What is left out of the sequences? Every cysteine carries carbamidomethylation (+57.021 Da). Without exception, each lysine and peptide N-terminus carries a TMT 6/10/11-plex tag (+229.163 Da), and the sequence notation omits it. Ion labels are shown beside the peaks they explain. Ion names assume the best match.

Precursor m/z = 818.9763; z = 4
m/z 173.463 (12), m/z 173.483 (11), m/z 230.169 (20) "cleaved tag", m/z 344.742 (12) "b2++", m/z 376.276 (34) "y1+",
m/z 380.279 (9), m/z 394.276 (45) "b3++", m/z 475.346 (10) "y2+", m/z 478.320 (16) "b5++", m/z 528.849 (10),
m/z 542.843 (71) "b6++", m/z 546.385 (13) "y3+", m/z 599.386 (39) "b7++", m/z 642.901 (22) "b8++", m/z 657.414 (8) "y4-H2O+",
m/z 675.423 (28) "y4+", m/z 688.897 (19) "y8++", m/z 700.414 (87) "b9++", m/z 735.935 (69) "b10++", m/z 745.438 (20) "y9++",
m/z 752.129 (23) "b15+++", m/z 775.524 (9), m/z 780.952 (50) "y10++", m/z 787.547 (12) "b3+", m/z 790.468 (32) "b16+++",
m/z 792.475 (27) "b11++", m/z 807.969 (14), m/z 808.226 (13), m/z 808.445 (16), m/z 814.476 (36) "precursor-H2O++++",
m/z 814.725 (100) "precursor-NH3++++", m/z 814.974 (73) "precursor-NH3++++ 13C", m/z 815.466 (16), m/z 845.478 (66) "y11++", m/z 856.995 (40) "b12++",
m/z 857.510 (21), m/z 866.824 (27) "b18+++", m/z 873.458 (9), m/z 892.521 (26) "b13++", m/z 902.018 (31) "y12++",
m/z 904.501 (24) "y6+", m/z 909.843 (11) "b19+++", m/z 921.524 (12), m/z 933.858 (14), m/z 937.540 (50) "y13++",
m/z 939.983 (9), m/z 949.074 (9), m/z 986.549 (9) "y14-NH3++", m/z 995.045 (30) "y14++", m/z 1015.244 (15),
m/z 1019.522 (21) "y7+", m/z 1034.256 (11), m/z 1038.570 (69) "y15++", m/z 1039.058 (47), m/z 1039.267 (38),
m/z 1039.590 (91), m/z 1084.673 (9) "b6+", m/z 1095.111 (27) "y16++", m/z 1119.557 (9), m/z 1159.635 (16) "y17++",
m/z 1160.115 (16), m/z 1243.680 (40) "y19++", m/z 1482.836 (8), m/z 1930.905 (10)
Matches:
1) TKVPAEISDALEAIKDNDEAVK [secure]
Precursor error: +2.3 ppm; Matched intensity: 76%; Cleavages seen: 18 of 21; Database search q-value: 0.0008; Organism: Chlamydomonas reinhardtii

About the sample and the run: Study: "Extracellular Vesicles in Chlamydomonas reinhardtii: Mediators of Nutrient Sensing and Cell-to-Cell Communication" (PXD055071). The material is from Chlamydomonas reinhardtii. Recorded for this sample: material: extracellular vesicles from culture medium. For digestion, trypsin was used. Spectra were recorded on Orbitrap Fusion using HCD fragmentation.